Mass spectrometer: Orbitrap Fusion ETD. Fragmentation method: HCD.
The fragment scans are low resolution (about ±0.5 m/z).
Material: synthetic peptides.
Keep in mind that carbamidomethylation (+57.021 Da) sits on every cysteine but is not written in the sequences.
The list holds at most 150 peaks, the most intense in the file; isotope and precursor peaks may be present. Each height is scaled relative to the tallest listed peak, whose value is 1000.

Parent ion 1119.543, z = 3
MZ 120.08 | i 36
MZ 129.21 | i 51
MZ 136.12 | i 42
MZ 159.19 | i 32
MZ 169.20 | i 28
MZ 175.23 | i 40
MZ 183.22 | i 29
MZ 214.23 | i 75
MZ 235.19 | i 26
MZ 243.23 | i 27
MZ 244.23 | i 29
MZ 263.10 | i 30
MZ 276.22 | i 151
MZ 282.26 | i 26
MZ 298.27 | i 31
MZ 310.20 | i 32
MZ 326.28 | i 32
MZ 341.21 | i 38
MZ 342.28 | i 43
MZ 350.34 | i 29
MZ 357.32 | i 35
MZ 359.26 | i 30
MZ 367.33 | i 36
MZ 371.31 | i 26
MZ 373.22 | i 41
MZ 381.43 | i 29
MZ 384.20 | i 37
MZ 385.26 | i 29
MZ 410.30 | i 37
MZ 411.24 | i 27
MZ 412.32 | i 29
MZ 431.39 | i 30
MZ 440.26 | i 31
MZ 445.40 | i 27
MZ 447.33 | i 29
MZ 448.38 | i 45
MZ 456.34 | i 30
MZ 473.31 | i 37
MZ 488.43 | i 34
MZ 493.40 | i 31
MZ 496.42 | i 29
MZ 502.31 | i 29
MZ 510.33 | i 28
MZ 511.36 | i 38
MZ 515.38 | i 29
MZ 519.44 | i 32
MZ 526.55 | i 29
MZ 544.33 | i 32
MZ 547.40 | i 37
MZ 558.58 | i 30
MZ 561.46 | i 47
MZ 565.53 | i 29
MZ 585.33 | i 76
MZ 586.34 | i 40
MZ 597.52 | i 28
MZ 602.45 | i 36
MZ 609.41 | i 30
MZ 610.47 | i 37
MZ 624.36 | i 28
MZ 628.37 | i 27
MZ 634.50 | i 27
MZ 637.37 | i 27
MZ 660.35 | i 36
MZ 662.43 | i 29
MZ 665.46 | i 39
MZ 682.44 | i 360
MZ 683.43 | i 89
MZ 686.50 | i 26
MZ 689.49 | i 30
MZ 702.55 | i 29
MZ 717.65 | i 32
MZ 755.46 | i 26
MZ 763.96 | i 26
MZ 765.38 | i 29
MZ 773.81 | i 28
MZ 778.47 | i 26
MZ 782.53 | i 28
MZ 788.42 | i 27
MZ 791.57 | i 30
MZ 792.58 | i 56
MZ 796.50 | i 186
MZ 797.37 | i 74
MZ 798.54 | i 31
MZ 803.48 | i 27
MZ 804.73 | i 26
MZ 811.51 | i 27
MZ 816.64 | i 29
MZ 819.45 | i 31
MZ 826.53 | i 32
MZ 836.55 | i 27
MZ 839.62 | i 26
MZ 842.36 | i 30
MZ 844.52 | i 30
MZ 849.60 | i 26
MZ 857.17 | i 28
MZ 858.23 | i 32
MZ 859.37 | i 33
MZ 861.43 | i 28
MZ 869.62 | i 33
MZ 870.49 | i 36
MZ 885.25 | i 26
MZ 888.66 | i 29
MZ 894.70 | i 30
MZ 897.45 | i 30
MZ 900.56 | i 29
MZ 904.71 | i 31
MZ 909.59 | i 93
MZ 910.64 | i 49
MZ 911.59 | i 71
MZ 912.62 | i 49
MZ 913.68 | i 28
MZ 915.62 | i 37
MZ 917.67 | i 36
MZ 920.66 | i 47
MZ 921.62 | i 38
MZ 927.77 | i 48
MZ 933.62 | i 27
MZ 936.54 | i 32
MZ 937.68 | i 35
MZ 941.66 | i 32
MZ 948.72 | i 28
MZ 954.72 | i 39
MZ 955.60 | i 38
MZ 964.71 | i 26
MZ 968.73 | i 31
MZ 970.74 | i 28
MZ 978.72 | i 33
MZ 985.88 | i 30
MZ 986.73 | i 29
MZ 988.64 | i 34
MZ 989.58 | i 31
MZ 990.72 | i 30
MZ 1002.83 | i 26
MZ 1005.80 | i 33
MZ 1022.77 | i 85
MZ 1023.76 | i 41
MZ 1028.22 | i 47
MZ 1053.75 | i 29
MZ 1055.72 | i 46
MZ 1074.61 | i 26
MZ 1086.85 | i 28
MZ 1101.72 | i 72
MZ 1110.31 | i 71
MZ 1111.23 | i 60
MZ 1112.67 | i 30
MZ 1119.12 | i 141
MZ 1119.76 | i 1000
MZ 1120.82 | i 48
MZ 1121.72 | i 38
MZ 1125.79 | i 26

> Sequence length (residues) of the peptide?
29 amino acid residues.

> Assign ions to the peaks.
Y immonium 136.12, y1 175.23, b2 214.23, y2 276.22, b4-17 367.33, y4 488.43, b5 547.40, y5 585.33, y6-17 665.46, y6 682.44, y6+i 683.43, y12(2+) 686.50, b13(2+) 765.38, y7-18 778.47, y7 796.50, y7+i 797.37, y8 909.59, y8+i 910.64, y9 1022.77, y9+i 1023.76, y10 1121.72

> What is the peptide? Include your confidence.
VNLGYLQDEMNDHQNTLSYVLINPPPDTR
Match confidence: 99%
Not ruled out: none found

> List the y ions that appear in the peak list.
y1, y2, y4, y5, y6, y7, y8, y9, y10 and y12.

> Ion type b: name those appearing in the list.
b2, b5 and b13.

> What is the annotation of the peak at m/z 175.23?
m/z 175.23: y1, the last residue (R), charge 1+.